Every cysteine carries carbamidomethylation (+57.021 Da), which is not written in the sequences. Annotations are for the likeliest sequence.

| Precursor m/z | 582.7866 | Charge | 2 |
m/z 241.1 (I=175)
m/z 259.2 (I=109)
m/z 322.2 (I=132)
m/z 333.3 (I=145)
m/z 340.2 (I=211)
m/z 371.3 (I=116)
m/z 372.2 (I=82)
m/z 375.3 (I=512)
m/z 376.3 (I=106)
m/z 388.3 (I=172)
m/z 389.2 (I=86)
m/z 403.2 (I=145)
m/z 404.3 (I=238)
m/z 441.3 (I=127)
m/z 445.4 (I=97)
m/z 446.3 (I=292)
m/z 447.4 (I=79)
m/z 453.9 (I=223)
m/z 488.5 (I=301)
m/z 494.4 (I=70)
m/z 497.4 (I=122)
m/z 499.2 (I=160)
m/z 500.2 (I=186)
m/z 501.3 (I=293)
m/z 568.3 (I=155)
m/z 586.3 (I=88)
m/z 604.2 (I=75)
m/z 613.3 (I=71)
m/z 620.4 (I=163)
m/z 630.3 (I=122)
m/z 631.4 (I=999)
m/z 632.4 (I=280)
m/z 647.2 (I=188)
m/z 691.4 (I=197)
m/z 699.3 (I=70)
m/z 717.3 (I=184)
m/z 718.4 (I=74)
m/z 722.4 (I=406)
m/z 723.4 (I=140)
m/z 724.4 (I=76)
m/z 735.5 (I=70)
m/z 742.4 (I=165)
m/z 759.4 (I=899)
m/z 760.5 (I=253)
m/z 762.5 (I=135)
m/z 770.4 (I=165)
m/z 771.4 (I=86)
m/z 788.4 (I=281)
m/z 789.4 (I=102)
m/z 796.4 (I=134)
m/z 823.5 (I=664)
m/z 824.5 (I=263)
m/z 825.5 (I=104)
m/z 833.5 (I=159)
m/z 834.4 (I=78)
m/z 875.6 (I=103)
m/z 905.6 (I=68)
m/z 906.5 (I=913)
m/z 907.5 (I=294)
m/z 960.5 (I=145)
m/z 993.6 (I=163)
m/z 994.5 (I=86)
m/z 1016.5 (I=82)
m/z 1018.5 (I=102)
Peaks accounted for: 333.3: y3 +GEK | 404.3: y4 +A | 631.4: y6 +IN | 759.4: y7 +Q | 906.5: y8 +F | 453.9: y8^2 | 993.6: y9 +S | 497.4: y9^2 | 259.2: b3 +NGS | 1018.5: b10 | 501.3: y5-NH3 | 613.3: y6-H2O | 742.4: y7-NH3 | 488.5: y9-H2O^2 | 241.1: b3-H2O | 388.3: b4-H2O | 630.3: b6-NH3 | 632.4: y6 iso1 | 760.5: y7 iso1 | 907.5: y8 iso1 | 994.5: y9 iso1
Call: NGSFQINAGEK [firm, 99%]
Mods: none
Formula: C49H77N15O18
Explained intensity: 47%
Backbone bonds with an ion: 7 of 10
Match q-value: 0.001
Neutral mass: 1163.559 Da
Residues the ladder does not order: N1-G2, I6-N7, G9-E10

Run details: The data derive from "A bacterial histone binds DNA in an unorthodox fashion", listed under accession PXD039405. Conditions of this sample: organism: Bdellovibrio bacteriovorus; material: cells; extract: sucrose gradient top fraction (soluble cytosolic proteins); method: LTQ Orbitrap Velos, CID, 120 min stepped gradient. Proteolytic enzyme: trypsin. Ions fragmented via CID. Low-resolution MS/MS; allow 0.5 m/z on fragment masses.